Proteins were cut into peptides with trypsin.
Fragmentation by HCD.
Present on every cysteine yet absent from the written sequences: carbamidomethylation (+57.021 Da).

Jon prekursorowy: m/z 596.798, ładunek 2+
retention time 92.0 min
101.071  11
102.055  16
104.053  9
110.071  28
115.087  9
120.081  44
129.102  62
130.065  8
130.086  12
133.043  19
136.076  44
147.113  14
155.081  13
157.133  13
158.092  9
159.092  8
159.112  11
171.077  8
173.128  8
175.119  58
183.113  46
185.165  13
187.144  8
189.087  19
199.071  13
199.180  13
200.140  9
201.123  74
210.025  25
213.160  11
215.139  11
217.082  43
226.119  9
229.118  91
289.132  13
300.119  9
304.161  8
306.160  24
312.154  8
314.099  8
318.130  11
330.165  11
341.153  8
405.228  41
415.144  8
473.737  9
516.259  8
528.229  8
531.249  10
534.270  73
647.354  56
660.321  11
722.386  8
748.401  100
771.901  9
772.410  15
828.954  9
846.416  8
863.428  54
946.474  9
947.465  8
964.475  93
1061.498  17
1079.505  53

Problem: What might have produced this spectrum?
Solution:
- LDTDTLEVMR 0.99

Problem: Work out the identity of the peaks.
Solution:
- 102.055: imm E
- 104.053: imm M
- 158.092: y1-NH3
- 175.119: y1
- 187.144: int(TL-CO)
- 189.087: int(DT-CO)
- 199.071: int(DT-H2O)
- 201.123: a2
- 215.139: int(TL)
- 217.082: int(DT)
- 229.118: b2
- 289.132: y2-NH3
- 300.119: int(TDT-H2O)
- 306.160: y2
- 312.154: b3-H2O
- 318.130: int(TDT)
- 330.165: b3
- 405.228: y3
- 473.737: y8-H2O++
- 516.259: y4-H2O
- 528.229: b5-H2O
- 531.249: y9-H2O++
- 534.270: y4
- 647.354: y5
- 748.401: y6
- 863.428: y7
- 946.474: y8-H2O
- 964.475: y8
- 1061.498: y9-H2O
- 1079.505: y9